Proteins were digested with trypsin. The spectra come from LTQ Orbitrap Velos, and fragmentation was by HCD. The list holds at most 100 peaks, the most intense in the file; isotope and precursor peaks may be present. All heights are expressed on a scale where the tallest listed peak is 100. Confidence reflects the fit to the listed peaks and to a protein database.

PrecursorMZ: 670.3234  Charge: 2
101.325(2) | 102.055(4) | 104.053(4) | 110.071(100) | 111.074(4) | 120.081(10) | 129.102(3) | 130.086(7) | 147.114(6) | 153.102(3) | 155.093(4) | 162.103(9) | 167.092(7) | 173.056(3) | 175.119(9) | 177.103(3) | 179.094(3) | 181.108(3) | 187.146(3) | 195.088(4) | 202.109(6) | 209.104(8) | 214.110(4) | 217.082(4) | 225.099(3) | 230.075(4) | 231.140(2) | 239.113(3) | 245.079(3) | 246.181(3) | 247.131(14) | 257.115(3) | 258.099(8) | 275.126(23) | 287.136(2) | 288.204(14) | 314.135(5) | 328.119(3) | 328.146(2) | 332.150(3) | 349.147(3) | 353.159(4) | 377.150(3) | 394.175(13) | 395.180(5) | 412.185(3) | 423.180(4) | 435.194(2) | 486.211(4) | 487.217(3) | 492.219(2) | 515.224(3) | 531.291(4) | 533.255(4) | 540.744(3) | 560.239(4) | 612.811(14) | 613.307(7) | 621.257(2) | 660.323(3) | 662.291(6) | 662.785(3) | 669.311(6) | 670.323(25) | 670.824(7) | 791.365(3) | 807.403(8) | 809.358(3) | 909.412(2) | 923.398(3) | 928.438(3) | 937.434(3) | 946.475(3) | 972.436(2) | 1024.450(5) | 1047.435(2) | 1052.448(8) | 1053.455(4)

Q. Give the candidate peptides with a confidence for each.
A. DGGFRFENEIR
P(correct): 99%

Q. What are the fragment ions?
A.
102.06  immonium E
120.08  immonium F
173.06  b2
175.12  y1
230.08  b3
288.20  y2
332.15  b6-NH3++
377.15  b4
531.29  y4
533.26  b5
612.81  y10++
613.31  y10++ isotope
660.32  y5
670.32  prec++
670.82  prec++ isotope
807.40  y6
809.36  b7
923.40  b8
946.48  y7-NH3
1024.45  a9
1052.45  b9
1053.46  b9 isotope